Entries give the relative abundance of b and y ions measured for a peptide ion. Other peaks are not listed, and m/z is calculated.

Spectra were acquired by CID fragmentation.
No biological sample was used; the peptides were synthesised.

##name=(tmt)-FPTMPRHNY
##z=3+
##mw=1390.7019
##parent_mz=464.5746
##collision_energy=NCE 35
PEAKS
(182.081 1500) = y1
(295.146 100) = y4²⁺
(296.124 1200) = y2
(343.672 3799) = y5²⁺
(377.239 1300) = b1
(409.192 400) = y6²⁺
(433.183 600) = y3
(480.270 2000) = b6²⁺
(508.243 300) = y8²⁺
(548.800 6201) = b7²⁺
(575.339 5200) = b3
(589.284 300) = y4
(605.821 10000) = b8²⁺
(686.337 5698) = y5
(706.380 1600) = b4
(817.377 300) = y6
(918.425 200) = y7
(959.533 100) = b6

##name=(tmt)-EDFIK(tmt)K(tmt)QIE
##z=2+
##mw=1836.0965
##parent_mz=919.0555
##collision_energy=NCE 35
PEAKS
(359.213 600) = b1
(474.240 2600) = b2
(546.329 200) = b5²⁺
(552.363 700) = y5²⁺
(608.905 500) = y6²⁺
(621.308 800) = b3
(682.439 4700) = y7²⁺
(724.958 1600) = b6²⁺
(734.392 700) = b4
(739.953 1899) = y8²⁺
(746.461 1300) = y4
(788.987 10000) = b7²⁺
(845.529 6001) = b8²⁺
(1091.650 1000) = b5
(1103.719 1600) = y5
(1216.803 600) = y6
(1363.871 2300) = y7
(1448.908 100) = b6
(1478.898 600) = y8

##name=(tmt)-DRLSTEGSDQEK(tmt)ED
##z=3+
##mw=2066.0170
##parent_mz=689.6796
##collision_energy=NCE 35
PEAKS
(345.197 400) = b1
(401.735 200) = b5²⁺
(466.256 1700) = b6²⁺
(494.767 300) = b7²⁺
(501.298 100) = b2
(538.283 400) = b8²⁺
(595.796 10000) = b9²⁺
(614.382 100) = b3
(620.345 1200) = y3
(633.288 200) = y9²⁺
(659.825 1000) = b10²⁺
(724.347 1100) = b11²⁺
(727.328 100) = y11²⁺
(749.388 700) = y4
(861.921 1200) = y13²⁺
(877.446 1700) = y5
(931.505 200) = b6
(988.526 100) = b7
(992.473 200) = y6
(1079.505 100) = y7
(1136.527 600) = y8
(1190.585 200) = b9

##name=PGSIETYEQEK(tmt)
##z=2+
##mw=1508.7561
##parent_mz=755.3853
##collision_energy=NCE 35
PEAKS
(242.114 800) = b3
(355.198 800) = b4
(376.276 6001) = y1
(463.245 500) = y5²⁺
(484.240 3999) = b5
(505.318 5498) = y2
(513.769 200) = y6²⁺
(578.290 500) = y7²⁺
(585.288 1200) = b6
(633.377 8301) = y3
(634.832 1600) = y8²⁺
(678.348 800) = y9²⁺
(706.859 1400) = y10²⁺
(748.351 800) = b7
(762.419 6602) = y4
(877.394 1600) = b8
(925.483 7202) = y5
(1005.452 1400) = b9
(1026.531 10000) = y6
(1134.495 2400) = b10
(1155.573 5898) = y7
(1268.657 500) = y8
(1355.689 1000) = y9
(1412.711 100) = y10